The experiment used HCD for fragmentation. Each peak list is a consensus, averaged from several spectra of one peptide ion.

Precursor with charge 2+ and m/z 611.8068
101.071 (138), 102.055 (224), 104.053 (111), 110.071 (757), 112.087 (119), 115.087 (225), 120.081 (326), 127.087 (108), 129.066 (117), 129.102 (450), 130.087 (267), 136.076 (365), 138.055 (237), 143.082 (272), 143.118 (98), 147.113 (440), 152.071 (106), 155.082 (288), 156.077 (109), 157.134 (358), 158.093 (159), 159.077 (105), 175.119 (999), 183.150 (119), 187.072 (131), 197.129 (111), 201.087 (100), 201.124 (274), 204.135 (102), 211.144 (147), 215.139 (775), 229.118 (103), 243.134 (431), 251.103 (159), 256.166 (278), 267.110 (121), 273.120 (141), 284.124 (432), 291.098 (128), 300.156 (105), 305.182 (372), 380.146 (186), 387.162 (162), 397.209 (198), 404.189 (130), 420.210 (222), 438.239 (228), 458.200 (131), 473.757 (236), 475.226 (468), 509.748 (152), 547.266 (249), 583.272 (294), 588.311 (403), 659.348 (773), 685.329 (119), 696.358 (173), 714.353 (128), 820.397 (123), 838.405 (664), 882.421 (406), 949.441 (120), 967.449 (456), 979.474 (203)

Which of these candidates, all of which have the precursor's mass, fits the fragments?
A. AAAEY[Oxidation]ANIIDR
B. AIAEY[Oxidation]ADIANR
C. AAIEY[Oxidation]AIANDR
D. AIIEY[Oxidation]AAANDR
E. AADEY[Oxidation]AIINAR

C

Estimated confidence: near certain
Ion assignments: 102.055 [immonium E], 112.087 [immonium R-17], 115.087 [a2], 136.076 [immonium Y], 143.082 [b2], 158.093 [y1-17], 175.119 [y1], 256.166 [b3], 273.120 [y2-17], 380.146 [internal-EY[Oxidation]A], 387.162 [y3-17], 404.189 [y3], 458.200 [y4-17], 475.226 [y4], 588.311 [y5], 659.348 [y6], 820.397 [y7-18], 838.405 [y7], 949.441 [y8-18], 967.449 [y8]